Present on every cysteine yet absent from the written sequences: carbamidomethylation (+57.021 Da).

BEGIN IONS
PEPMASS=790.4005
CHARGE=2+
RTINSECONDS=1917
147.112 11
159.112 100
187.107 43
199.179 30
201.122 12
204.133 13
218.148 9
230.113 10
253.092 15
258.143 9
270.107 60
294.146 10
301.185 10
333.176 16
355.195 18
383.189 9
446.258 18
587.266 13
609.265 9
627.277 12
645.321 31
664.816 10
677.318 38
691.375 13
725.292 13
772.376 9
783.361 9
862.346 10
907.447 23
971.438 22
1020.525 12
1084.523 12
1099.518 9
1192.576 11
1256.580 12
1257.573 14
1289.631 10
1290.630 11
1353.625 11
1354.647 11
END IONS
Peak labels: 270.107 int PGD, 677.318 y12²⁺, 645.321 y12-CH4SO²⁺, 199.179 a2, 907.447 y8-CH4SO, 971.438 y8, 1257.573 y11 M+1, 691.375 y6-CH4SO, 1084.523 y9, 627.277 y5, 1256.580 y11, 1020.525 y9-CH4SO, 201.122 y2-NH3, 147.112 y1, 1290.630 y12-CH4SO M+1, 1353.625 y12, 1192.576 y11-CH4SO, 301.185 y3-CH4SO, 1289.631 y12-CH4SO, 383.189 int LPGD, 218.148 y2, 609.265 y5-H2O
Proposed sequence: LLPGDLSEKFDM(ox)AK
Certainty: confident, 99%
Mods: oxidation on M12 | Chemical formula: C70H114N16O23S | Monoisotopic mass: 1578.7963 Da | Mass error: -6.3 ppm | Species: Flavobacterium johnsoniae | Order not fixed by the main ion series: G4-D5, S7-K9, F10-M12

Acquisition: The biological source of the sample is Flavobacterium johnsoniae UW101. The sample: strain: UW101; material: soluble fraction; extract: SDS-PAGE gel bands, trypsin digest. Digestion: trypsin. The instrument used was Orbitrap Fusion Lumos.